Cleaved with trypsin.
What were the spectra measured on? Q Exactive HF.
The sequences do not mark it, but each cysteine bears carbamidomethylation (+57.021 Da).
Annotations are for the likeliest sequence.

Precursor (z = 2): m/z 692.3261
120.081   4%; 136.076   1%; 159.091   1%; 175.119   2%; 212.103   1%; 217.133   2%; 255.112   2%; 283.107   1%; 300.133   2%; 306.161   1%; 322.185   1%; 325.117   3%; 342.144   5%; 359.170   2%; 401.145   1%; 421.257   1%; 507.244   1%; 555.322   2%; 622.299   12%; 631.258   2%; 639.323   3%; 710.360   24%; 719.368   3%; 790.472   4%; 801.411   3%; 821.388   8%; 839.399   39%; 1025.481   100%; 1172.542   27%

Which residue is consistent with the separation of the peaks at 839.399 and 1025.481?
The difference is 186.082, which corresponds to tryptophan (W), residue mass 186.079.

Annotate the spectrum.
y1: 175.119
y2: 322.185
y3: 421.257
y4: 639.323
y5: 710.360
y6: 839.399
y7: 1025.481
y8: 1172.542
b2: 212.103
b3: 359.170
y4-NH3: 622.299
y6-H2O: 821.388
b3-NH3: 342.144
imm F: 120.081
imm W: 159.091

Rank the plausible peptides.
NPFWEAW[+31.9898]VFR, probability 90%

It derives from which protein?
Uncharacterized protein (PPAR00522_LOCUS54, A0A7S0Y945, Polytomella parva), residues 60 to 69.

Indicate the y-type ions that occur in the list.
y1, y2, y3, y4, y5, y6, y7 and y8.